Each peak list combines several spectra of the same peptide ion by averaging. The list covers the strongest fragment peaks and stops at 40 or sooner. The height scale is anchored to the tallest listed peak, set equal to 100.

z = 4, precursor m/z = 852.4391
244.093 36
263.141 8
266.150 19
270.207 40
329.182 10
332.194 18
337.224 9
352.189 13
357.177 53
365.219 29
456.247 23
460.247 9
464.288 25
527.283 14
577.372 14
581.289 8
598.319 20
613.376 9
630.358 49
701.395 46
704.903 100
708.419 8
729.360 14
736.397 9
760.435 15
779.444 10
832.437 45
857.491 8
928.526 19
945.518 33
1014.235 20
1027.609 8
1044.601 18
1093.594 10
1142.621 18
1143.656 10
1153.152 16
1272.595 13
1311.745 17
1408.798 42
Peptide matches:
1. NELVAAMGEENQTLN[Deamidated]LAAQPPAVVLMAGLQGAGK, 45%
2. NELVAAMGEEN[Deamidated]QTLNLAAQPPAVVLMAGLQGAGK, 45%
Protein match: Signal recognition particle protein (ffh, P0AGD7)
Position in protein: 80-113
Taxon: Escherichia coli
Labelled peaks (first sequence):
244.093 36 b2+
263.141 8 unassigned
266.150 19 internal PPA
270.207 40 unassigned
329.182 10 a3+
332.194 18 y4+
337.224 9 unassigned
352.189 13 unassigned
357.177 53 b3+
365.219 29 internal PPAV
456.247 23 b4+
460.247 9 y5+
464.288 25 internal PPAVV
527.283 14 b5+
577.372 14 internal PPAVVL
581.289 8 b6-NH3+
598.319 20 b6+
613.376 9 unassigned
630.358 49 y7+
701.395 46 y8+
704.903 100 y15++
708.419 8 unassigned
729.360 14 b7+
736.397 9 unassigned
760.435 15 unassigned
779.444 10 unassigned
832.437 45 y9+
857.491 8 unassigned
928.526 19 unassigned
945.518 33 y10+
1014.235 20 unassigned
1027.609 8 unassigned
1044.601 18 unassigned
1093.594 10 unassigned
1142.621 18 unassigned
1143.656 10 y12+
1153.152 16 unassigned
1272.595 13 unassigned
1311.745 17 y14+
1408.798 42 y15+

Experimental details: The sample was taken from Escherichia coli. Fragmentation was carried out by HCD.